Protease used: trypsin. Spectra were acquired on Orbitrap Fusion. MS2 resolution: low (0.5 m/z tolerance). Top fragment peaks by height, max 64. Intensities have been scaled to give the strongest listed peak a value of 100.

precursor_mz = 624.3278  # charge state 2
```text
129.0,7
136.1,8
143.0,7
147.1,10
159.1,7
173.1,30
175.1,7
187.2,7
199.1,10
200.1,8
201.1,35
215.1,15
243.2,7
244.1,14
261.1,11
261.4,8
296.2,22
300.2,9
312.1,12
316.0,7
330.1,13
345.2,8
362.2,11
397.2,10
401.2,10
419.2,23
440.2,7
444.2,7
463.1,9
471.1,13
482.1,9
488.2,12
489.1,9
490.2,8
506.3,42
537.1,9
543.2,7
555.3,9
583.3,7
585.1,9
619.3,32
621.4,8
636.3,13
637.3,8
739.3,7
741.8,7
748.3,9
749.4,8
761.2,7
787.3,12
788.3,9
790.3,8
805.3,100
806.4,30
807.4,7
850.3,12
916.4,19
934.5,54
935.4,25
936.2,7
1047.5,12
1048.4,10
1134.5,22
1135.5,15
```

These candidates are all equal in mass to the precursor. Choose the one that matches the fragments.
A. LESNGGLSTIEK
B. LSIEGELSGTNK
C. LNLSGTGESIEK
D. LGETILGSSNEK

Candidate B: LSIEGELSGTNK. Matched ions (b and y): 6 for A, 12 for B, 2 for C and 5 for D.

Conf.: confident
Annotated peaks:
- 147.1: y1
- 261.1: y2
- 362.2: y3
- 419.2: y4
- 506.3: y5
- 619.3: y6
- 748.3: y7
- 805.3: y8
- 934.5: y9
- 1047.5: y10
- 1134.5: y11
- 201.1: b2
- 129.0: y1-H2O
- 243.2: y2-H2O
- 244.1: y2-NH3
- 345.2: y3-NH3
- 401.2: y4-H2O
- 488.2: y5-H2O
- 787.3: y8-H2O
- 916.4: y9-H2O
- 296.2: b3-H2O
- 173.1: a2
- 806.4: y8 M+1
- 935.4: y9 M+1
- 1048.4: y10 M+1
- 1135.5: y11 M+1